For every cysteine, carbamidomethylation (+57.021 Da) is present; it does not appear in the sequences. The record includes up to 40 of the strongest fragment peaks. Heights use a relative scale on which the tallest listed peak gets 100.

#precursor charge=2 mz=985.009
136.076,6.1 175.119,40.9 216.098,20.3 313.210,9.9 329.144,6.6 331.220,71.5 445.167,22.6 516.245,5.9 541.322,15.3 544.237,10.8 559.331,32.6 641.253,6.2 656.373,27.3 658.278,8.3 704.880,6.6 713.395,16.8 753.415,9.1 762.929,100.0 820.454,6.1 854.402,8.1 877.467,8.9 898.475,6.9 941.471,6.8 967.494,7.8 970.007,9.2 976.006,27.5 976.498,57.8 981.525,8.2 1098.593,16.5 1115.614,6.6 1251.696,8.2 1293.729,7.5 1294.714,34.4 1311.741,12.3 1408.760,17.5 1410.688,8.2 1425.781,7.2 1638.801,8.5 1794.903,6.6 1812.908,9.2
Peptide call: SQNDVNPVSLQLDLDRR
Confidence: high
Other contenders: -
PTMs: none
Molecular formula: C81H137N27O30
Calculated monoisotopic mass: 1968.0025 Da
Backbone bonds with an ion: 8 of 16
Organism: Homo sapiens
Specificity: one end was not made by the enzyme
Assignments:
y13^2 762.929
y2 331.220
parent-NH3^2 976.498
y1 175.119
y11-NH3 1294.714
y4 559.331
parent-H2O^2 976.006
y11^2 656.373
b4 445.167
b2 216.098
y12-NH3 1408.760
y12^2 713.395
y9-NH3 1098.593
y4-H2O 541.322
y11 1311.741
b5 544.237
y2-H2O 313.210
y15^2 877.467
b15 1638.801
b6 658.278
b13 1410.688
b8 854.402
y11-H2O 1293.729
y12 1425.781
y7-NH3 898.475
y12-NH3^2 704.880
NDV internal 329.144
y9 1115.614
b16 1794.903
b6-NH3 641.253
a5 516.245

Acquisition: This one is from Homo sapiens. The sample: material: integrin adhesion complexes from keratinocytes; time: 72 h culture; extract: DTBP-crosslinked integrin adhesion complex isolation, in-gel trypsin digestion. Protease used: trypsin. MS used: Q Exactive HF.